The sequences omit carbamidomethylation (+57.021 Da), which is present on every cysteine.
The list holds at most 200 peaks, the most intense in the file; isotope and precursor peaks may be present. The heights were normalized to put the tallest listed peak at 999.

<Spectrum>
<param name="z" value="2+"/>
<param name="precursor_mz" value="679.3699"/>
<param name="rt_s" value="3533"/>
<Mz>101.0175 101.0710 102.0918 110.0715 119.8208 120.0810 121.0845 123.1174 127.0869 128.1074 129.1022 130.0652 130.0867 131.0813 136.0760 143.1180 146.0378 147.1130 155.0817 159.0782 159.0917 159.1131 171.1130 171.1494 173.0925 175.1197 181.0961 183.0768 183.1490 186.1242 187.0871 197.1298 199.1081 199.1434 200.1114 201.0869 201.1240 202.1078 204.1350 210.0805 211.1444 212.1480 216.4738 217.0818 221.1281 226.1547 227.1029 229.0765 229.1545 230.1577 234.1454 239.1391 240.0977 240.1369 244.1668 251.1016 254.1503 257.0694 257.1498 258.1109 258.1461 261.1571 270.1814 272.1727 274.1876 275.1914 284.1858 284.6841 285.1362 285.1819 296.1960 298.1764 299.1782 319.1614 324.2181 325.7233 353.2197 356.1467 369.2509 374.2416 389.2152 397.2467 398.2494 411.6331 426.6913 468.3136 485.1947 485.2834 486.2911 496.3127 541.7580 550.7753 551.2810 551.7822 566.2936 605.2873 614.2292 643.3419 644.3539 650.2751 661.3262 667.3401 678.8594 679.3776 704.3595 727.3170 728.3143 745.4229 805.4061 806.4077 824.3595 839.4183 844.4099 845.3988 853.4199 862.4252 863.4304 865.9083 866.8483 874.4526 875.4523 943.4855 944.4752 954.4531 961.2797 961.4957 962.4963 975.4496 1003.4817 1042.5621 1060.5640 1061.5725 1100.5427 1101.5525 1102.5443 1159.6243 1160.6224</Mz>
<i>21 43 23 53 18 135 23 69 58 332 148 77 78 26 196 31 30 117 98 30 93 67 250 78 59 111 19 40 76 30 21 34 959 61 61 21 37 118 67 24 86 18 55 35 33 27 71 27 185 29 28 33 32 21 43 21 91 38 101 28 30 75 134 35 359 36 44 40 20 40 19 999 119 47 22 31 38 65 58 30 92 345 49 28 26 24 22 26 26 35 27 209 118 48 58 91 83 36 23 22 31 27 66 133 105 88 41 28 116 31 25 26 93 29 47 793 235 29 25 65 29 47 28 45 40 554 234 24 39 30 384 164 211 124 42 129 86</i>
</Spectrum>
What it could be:
* (+26)-TAVVVGTVTDDVR, 0.85
Modified residues: an acetaldehyde adduct on the N-terminus; Error: +0.3 ppm; Bonds covered: 10 of 12; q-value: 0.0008; Protein match: Large ribosomal subunit protein eL18 (Rpl18, P35980); Residues: 79-91; Protein's organism: Mus musculus; Neutral mass: 1356.725 Da; Residues whose order the peaks leave open: T1-A2, T9-D10
Fragment annotation:
131.0813,int GT-28
159.0782,int GT
171.1130,a2
171.1494,int VV-28
175.1197,y1
181.0961,b2-18
199.1081,b2
199.1434,int VV
200.1114,b2+i
201.1240,int TV
217.0818,int TD
240.1369,int VGT-18
258.1461,int VGT
270.1814,a3
274.1876,y2
275.1914,y2+i
298.1764,b3
299.1782,b3+i
369.2509,a4
389.2152,y3
397.2467,b4
398.2494,b4+i
496.3127,b5
605.2873,y5
704.3595,y6
805.4061,y7
806.4077,y7+i
844.4099,y8-18
845.3988,y8-17
862.4252,y8
863.4304,y8+i
943.4855,y9-18
944.4752,y9-17
961.4957,y9
962.4963,y9+i
1042.5621,y10-18
1060.5640,y10
1061.5725,y10+i
1159.6243,y11
1160.6224,y11+i

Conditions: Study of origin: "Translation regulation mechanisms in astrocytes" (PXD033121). The sample under study is from Mus musculus. enzyme=trypsin. The instrument was Q Exactive HF, and the fragmentation method was HCD.